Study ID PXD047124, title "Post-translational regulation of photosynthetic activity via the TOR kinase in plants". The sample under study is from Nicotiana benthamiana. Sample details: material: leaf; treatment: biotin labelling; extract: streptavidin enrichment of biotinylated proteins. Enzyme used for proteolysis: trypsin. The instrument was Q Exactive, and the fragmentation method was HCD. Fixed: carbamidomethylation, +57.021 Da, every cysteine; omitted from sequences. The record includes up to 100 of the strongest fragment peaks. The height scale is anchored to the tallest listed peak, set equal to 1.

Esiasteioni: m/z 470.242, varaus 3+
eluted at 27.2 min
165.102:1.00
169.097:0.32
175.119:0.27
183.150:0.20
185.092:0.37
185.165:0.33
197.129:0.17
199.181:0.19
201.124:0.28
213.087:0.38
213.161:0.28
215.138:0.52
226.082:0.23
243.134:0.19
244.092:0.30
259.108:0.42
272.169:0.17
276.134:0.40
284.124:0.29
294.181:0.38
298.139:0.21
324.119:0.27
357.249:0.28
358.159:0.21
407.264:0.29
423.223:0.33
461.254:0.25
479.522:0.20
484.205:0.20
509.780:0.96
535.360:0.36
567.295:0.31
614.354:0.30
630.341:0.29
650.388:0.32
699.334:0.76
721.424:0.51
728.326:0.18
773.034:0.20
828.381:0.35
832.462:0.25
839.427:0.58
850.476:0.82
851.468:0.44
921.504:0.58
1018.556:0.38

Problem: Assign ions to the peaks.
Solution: 294.181 = y2+ +FK, 407.264 = y3+ +L, 535.360 = y4+ +K, 650.388 = y5+ +D, 721.424 = y6+ +A, 921.504 = y8+ +AE, 461.254 = y8++, 1018.556 = y9+ +P, 509.780 = y9++, 567.295 = y10++ +D, 276.134 = b2+ +FQ, 832.462 = y7-H2O+, 259.108 = b2-NH3+, 284.124 = internal-DPA, 298.139 = internal-PAE, 484.205 = internal-PAEAD

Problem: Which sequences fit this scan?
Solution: FQDPAEADKLFK (99%)

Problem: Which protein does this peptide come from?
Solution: VAMP-like protein YKT61 (LOC104218412, A0A1U7VGJ5, Nicotiana sylvestris), residues 131 to 142 (shared; other genes: 4).